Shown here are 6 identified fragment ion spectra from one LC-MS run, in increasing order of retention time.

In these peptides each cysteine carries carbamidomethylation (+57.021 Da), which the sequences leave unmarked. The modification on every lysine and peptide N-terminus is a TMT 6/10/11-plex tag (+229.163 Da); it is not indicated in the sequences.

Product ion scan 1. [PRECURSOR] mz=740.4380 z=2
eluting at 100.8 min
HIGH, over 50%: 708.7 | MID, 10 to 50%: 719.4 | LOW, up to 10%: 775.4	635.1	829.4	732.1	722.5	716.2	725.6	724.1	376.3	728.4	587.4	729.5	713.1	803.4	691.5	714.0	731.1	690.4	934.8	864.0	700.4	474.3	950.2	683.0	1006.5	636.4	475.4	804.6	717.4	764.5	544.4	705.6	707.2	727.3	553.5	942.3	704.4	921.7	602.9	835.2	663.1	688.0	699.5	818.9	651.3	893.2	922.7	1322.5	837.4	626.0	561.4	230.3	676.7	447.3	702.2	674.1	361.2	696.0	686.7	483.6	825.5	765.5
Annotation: b5 = 829.4; y1 = 376.3; b3 = 587.4; b2 = 474.3; y6 = 1006.5; y4 = 764.5; y3 = 651.3; b1 = 361.2
First choice: MILEIM[+15.9949]QK 90%

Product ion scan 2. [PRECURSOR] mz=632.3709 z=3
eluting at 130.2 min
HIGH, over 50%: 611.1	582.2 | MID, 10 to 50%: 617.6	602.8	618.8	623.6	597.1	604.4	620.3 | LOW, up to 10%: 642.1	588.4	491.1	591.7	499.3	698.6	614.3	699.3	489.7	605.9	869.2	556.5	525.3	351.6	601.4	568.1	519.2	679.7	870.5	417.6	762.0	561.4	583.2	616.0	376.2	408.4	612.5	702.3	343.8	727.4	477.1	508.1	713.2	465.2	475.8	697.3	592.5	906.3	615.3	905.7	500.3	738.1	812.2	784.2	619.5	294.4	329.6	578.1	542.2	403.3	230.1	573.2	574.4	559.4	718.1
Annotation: y11-NH3²⁺ or y6-NH3 = 597.1; y5 = 499.3; y6 = 614.3; b5²⁺ = 556.5; b2²⁺ = 343.8; b9²⁺ = 727.4; y6 13C = 615.3; y5 13C = 500.3
First choice: KVFFMAVDGVAPR 90%

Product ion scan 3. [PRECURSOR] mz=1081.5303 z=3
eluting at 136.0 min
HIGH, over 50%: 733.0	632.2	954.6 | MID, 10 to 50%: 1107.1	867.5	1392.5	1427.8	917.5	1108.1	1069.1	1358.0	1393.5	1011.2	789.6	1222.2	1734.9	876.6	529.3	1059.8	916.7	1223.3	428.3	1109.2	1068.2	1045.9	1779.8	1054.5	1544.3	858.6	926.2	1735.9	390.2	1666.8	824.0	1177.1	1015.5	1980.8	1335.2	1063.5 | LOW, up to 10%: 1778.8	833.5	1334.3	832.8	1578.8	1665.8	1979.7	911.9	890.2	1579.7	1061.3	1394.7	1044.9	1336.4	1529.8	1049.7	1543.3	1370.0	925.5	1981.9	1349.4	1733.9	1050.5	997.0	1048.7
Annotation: b9²⁺ = 733.0; b7²⁺ = 632.2; b14²⁺ = 954.6; y9 = 1107.1; b12-H2O²⁺ = 867.5; y12 = 1392.5; b13-NH3²⁺ or b13-H2O²⁺ = 917.5; y9 13C = 1108.1; b16²⁺ = 1069.1; y22²⁺ = 1358.0; y12 13C = 1393.5; b15²⁺ = 1011.2; y14²⁺ or b10²⁺ = 789.6; y10 = 1222.2; b12²⁺ = 876.6; b3 = 529.3; b16-H2O²⁺ or b16-NH3²⁺ = 1059.8; y10 13C = 1223.3; y16 13C = 1779.8; b13²⁺ = 926.2; y3 = 390.2; b18²⁺ = 1177.1; y11 = 1335.2; y16 = 1778.8; y15²⁺ = 833.5; b20²⁺ = 1334.3; b11²⁺ = 832.8; y14 = 1578.8; y15 = 1665.8; y7 = 890.2; y14 13C = 1579.7; b21²⁺ = 1370.0; b12-H2O = 1733.9; y19²⁺ = 1048.7
First choice: AIDKNFDSDISSVGIDGCWQADSQR 99%

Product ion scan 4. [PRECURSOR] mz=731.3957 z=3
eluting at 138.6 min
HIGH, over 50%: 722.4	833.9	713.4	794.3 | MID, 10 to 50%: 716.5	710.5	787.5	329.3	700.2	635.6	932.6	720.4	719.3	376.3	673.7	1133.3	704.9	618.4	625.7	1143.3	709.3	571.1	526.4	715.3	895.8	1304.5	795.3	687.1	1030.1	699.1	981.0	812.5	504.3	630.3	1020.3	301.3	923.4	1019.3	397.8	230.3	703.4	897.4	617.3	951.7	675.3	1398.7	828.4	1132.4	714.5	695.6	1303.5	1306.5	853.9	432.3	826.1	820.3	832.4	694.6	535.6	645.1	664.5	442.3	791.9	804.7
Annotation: y8 = 794.3; y15-H2O²⁺ = 710.5; y3 = 329.3; b12²⁺ = 700.2; b11²⁺ = 635.6; b17²⁺ = 932.6; y15²⁺ = 719.3; b10²⁺ = 571.1; y8 13C = 795.3; b18²⁺ = 981.0; y9 = 923.4; y8²⁺ = 397.8; b7 or b16²⁺ = 897.4; b12 = 1398.7; y17²⁺ = 804.7
First choice: LLEAVAATAAEEPPEAAPGR 90%

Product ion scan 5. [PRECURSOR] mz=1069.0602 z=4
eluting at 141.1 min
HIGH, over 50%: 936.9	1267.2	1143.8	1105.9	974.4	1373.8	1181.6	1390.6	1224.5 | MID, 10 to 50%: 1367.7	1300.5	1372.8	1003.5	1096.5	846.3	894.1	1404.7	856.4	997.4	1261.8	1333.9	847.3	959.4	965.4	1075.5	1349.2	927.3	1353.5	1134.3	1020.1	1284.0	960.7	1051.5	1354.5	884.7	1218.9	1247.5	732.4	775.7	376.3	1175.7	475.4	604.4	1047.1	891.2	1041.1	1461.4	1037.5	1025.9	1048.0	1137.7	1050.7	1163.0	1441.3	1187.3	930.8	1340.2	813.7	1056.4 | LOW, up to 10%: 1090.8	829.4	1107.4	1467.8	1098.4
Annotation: b26³⁺ = 1267.2; b19³⁺ = 974.4; b20³⁺ = 1003.5; y5 = 846.3; b17³⁺ = 894.1; y26³⁺ = 1261.8; y5 13C = 847.3; y6 = 959.4; b6 = 965.4; y9 = 1353.5; b16²⁺ = 1284.0; y9 13C = 1354.5; y16²⁺ or y25³⁺ = 1218.9; y17²⁺ = 1247.5; y4 = 732.4; y1 = 376.3; y2 = 475.4; y3 = 604.4; b11²⁺ = 891.2; b14²⁺ = 1163.0; b17²⁺ = 1340.2; y5-NH3 = 829.4
First choice: CTESEEEEVTKGKENQLQLSCFINQEVK 99%

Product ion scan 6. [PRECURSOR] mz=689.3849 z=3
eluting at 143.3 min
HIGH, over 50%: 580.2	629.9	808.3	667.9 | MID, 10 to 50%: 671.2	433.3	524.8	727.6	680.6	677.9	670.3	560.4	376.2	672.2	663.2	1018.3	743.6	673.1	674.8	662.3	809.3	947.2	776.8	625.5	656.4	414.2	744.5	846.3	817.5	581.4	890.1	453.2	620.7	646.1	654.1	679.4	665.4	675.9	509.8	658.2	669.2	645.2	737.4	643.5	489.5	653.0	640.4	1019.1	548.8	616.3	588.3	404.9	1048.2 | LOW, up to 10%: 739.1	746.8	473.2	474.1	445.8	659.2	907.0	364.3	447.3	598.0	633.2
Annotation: y3 = 580.2; y9²⁺ = 629.9; b6 = 808.3; y2 = 433.3; y7²⁺ = 524.8; b11²⁺ = 670.3; b9²⁺ = 560.4; y1 = 376.2; b6 13C = 809.3; y6 = 947.2; b2 = 414.2; b13²⁺ = 817.5; y5 = 890.1; b7²⁺ = 453.2; y10²⁺ = 665.4; b8²⁺ = 509.8; b5 = 737.4
First choice: IAPPEAPITGYM[+15.9949]FGK 99%

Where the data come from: Biological source: Homo sapiens. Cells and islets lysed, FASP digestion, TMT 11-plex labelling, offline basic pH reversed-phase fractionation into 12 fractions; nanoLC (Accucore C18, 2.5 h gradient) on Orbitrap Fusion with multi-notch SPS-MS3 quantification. Recorded for this sample: run type: fraction series; material: hiPSC-derived pancreatic endocrine cells and adult pancreatic islets (mixed in TMT pool); extract: basic pH reversed-phase peptide fraction. Enzymatic digestion was performed using trypsin. Spectra were recorded on Orbitrap Fusion using CID fragmentation. The fragment scans are low resolution (about ±0.5 m/z).